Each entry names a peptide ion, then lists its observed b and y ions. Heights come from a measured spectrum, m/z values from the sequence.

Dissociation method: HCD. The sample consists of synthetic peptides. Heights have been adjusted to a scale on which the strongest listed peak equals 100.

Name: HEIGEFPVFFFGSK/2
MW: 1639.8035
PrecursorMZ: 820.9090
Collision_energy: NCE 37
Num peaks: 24
147.113 11 y1
234.145 16 y2
267.109 100 b2
291.166 30 y3
380.193 13 b3
405.693 5 b7²⁺
437.214 5 b4
438.235 40 y4
455.227 2 b8²⁺
566.257 15 b5
585.303 27 y5
713.325 28 b6
732.372 24 y6
810.378 2 b7
831.440 3 y7
909.446 15 b8
928.493 22 y8
1056.515 6 b9
1075.561 5 y9
1203.583 2 b10
1204.604 2 y10
1261.625 5 y11
1374.709 3 y12
1503.752 1 y13

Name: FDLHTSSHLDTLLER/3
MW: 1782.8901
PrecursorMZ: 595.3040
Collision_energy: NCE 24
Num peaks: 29
175.119 18 y1
263.103 28 b2
304.162 5 y2
376.187 8 b3
417.246 25 y3
430.248 7 y7²⁺
463.212 80 b8²⁺
498.777 15 y8²⁺
513.246 18 b4
519.754 50 b9²⁺
530.330 15 y4
542.293 3 y9²⁺
577.267 50 b10²⁺
585.809 30 y10²⁺
614.293 8 b5
627.791 18 b11²⁺
631.377 40 y5
636.333 100 y11²⁺
684.333 10 b12²⁺
704.863 78 y12²⁺
740.875 5 b13²⁺
746.404 95 y6
761.405 38 y13²⁺
788.357 7 b7
805.396 8 b14²⁺
818.918 23 y14²⁺
859.488 53 y7
925.416 10 b8
1170.611 5 y10

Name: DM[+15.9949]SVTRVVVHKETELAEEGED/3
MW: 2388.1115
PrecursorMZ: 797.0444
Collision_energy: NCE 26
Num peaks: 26
134.045 17 y1
263.087 14 y2
320.109 28 y3
353.663 3 b6²⁺
403.197 3 b7²⁺
449.151 24 y4
452.731 3 b8²⁺
570.795 9 b10²⁺
578.194 13 y5
634.843 6 b11²⁺
649.231 9 y6
693.805 3 y12²⁺
699.364 6 b12²⁺
749.888 8 b13²⁺
762.315 3 y7
805.387 8 b7
814.409 19 b14²⁺
870.951 48 b15²⁺
904.456 13 b8
906.470 82 b16²⁺
970.982 100 y17²⁺
1003.524 32 b9
1035.512 85 b18²⁺
1064.023 73 b19²⁺
1128.544 10 b20²⁺
1140.583 8 b10

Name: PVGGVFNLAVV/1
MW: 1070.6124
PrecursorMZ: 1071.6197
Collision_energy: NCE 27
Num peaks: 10
197.128 6 b2
254.150 6 b3
311.171 23 b4
410.240 58 b5
557.308 54 b6
662.387 4 y6
671.351 52 b7
784.435 100 b8
855.472 91 b9
954.541 76 b10

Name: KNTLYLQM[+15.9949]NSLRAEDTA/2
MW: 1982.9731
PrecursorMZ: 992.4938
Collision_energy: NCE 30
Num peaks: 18
243.145 85 b2
344.193 38 b3
457.277 62 b4
620.340 85 b5
662.310 54 y6
733.424 77 b6
739.893 23 b12²⁺
775.394 38 y7
839.933 38 b14²⁺
861.483 46 b7
862.427 46 y8
897.446 92 b15²⁺
947.970 23 b16²⁺
976.469 85 y9
1123.505 62 y10
1251.563 100 y11
1364.647 92 y12
1527.711 85 y13